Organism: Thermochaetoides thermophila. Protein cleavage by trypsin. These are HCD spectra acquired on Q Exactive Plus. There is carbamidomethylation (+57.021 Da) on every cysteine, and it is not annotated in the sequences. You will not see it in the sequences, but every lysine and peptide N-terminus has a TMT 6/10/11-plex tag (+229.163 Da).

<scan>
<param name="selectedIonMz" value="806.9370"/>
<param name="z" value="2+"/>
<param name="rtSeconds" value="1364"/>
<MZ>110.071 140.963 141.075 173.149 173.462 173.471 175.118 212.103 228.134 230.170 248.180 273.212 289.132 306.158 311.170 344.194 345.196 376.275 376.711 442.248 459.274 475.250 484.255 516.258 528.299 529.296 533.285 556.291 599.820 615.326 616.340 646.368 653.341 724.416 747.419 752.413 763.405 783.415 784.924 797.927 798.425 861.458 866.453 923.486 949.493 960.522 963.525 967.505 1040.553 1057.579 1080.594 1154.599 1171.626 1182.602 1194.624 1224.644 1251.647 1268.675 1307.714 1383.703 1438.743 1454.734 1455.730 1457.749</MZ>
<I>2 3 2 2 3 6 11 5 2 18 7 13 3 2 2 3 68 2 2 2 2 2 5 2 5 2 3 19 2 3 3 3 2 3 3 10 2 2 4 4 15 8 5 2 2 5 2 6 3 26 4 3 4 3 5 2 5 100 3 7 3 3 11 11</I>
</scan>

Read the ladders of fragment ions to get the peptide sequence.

Precursor m/z = 806.9370, charge = 2+, neutral mass = 1611.859 Da.

The y series is read from the C-terminus and starts from water plus a proton (19.018):
y1 175.118: +156.100 = R
y2 306.158: +131.040 = M
y4 533.285: +227.127 = perhaps A + R, or L/I + N, or Q + V (order unknown)
y5 646.368: +113.083 = L/I
y6 747.419: +101.051 = T
y7 861.458: +114.039 = N
y8 960.522: +99.064 = V
y9 1057.579: +97.057 = P
y10 1171.626: +114.047 = N
y11 1268.675: +97.049 = P
What is left from the last y ion to MH+: 344.19 = D with the terminal +229.16

With a proton (1.007) as the starting point, the b ladder from the N-terminus reads:
b1 345.196: +344.189 = D with the terminal +229.16
b2 442.248: +97.052 = P
b3 556.291: +114.043 = N
b4 653.341: +97.050 = P
b5 752.413: +99.072 = V
b6 866.453: +114.040 = N
b7 967.505: +101.052 = T
b8 1080.594: +113.089 = L/I
b9 1194.624: +114.030 = N
b10 1307.714: +113.090 = L/I
b11 1438.743: +131.029 = M
The whole peptide (MH+ - H2O) lies 156.11 above the last b ion, matching R

Sequence matched: DPNPVNTINIMR (theoretical mass 1611.861 Da). The steps do not tell L from I, so the letters chosen there are not shown by the ladders.

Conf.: very high, 99%
Marked peaks: y11 = 1268.675; b1 = 345.196; y9 = 1057.579; b3 = 556.291; tag ion = 230.170; precursor-NH3 2+ = 798.425; y1 = 175.118; b5 = 752.413; y7 = 861.458; b7 = 967.505; b9 = 1194.624; b6 = 866.453; y11-NH3 = 1251.647; int(PN) = 212.103; y8 = 960.522; a3 = 528.299; y10 = 1171.626; b8 = 1080.594; precursor-H2O 2+ = 797.927; y4 = 533.285; b10 = 1307.714; y2-NH3 = 289.132; a5 = 724.416; b11 = 1438.743; y5 = 646.368; y9-NH3 = 1040.553; y6 = 747.419; y10-NH3 = 1154.599; y4-NH3 = 516.258; b7-H2O = 949.493; y2 = 306.158; int(NPV) = 311.170; b4 = 653.341; int(IN) = 228.134; y9 2+ = 529.296; b2 = 442.248